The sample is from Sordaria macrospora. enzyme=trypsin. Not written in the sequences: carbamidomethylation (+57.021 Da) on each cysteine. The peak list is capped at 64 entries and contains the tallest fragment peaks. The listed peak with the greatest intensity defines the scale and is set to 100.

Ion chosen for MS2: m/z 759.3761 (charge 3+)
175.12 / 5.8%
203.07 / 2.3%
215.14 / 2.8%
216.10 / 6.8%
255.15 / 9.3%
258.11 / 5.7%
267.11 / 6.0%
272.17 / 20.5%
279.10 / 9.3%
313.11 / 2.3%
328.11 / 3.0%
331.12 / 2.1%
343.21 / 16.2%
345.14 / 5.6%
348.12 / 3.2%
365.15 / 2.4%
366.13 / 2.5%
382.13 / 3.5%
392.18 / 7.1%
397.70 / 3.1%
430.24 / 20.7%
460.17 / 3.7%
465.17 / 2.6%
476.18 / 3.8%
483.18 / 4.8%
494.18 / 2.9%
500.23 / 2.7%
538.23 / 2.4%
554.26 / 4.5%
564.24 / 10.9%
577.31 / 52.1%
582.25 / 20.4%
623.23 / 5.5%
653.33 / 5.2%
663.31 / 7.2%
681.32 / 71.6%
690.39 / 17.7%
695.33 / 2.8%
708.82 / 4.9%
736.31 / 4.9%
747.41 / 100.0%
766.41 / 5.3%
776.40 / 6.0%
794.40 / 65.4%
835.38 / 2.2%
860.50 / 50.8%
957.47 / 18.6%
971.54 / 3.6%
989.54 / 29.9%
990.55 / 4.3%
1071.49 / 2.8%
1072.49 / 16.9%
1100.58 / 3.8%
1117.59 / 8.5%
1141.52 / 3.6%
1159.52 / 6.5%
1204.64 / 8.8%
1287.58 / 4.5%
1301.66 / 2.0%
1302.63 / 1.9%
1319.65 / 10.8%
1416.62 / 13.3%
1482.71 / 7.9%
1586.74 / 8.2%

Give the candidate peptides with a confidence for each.
HEDTVVIYDSQELGIFSAPR
Conf.: very high
Could also be: n/a

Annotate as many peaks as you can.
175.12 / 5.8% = y1
203.07 / 2.3% = int(DS)
215.14 / 2.8% = ?
216.10 / 6.8% = int(SQ)
255.15 / 9.3% = y2-17
258.11 / 5.7% = int(QE)
267.11 / 6.0% = b2
272.17 / 20.5% = y2
279.10 / 9.3% = int(YD)
313.11 / 2.3% = int(DSQ-18)
328.11 / 3.0% = ?
331.12 / 2.1% = int(DSQ)
343.21 / 16.2% = y3
345.14 / 5.6% = int(SQE)
348.12 / 3.2% = int(YDS-18)
365.15 / 2.4% = ?
366.13 / 2.5% = int(YDS)
382.13 / 3.5% = b3
392.18 / 7.1% = int(IYD)
397.70 / 3.1% = b7^2+
430.24 / 20.7% = y4
460.17 / 3.7% = int(DSQE)
465.17 / 2.6% = b4-18
476.18 / 3.8% = ?
483.18 / 4.8% = b4
494.18 / 2.9% = int(YDSQ)
500.23 / 2.7% = ?
538.23 / 2.4% = ?
554.26 / 4.5% = a5
564.24 / 10.9% = b5-18
577.31 / 52.1% = y5
582.25 / 20.4% = b5
623.23 / 5.5% = ?
653.33 / 5.2% = a6
663.31 / 7.2% = b6-18
681.32 / 71.6% = b6
690.39 / 17.7% = y6
695.33 / 2.8% = ?
708.82 / 4.9% = b12^2+
736.31 / 4.9% = ?
747.41 / 100.0% = y7
766.41 / 5.3% = a7
776.40 / 6.0% = b7-18
794.40 / 65.4% = b7
835.38 / 2.2% = ?
860.50 / 50.8% = y8
957.47 / 18.6% = b8
971.54 / 3.6% = y9-18
989.54 / 29.9% = y9
990.55 / 4.3% = ?
1071.49 / 2.8% = ?
1072.49 / 16.9% = b9
1100.58 / 3.8% = y10-17
1117.59 / 8.5% = y10
1141.52 / 3.6% = b10-18
1159.52 / 6.5% = b10
1204.64 / 8.8% = y11
1287.58 / 4.5% = b11
1301.66 / 2.0% = y12-18
1302.63 / 1.9% = y12-17
1319.65 / 10.8% = y12
1416.62 / 13.3% = b12
1482.71 / 7.9% = y13
1586.74 / 8.2% = b14

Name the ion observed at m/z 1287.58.
m/z: 1287.58 | Ion: b11 | Description: the first 11 residues (HEDTVVIYDSQ), charge 1+

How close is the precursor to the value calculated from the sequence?
Since the calculated m/z is 759.3780, the error works out to -2.5 ppm.

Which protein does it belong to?
Rhodanese domain-containing protein (SMACR_07393, A0A8S8ZGU9), residues 121 to 140.

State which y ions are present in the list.
y1, y2, y3, y4, y5, y6, y7, y8, y9, y10, y11, y12 and y13.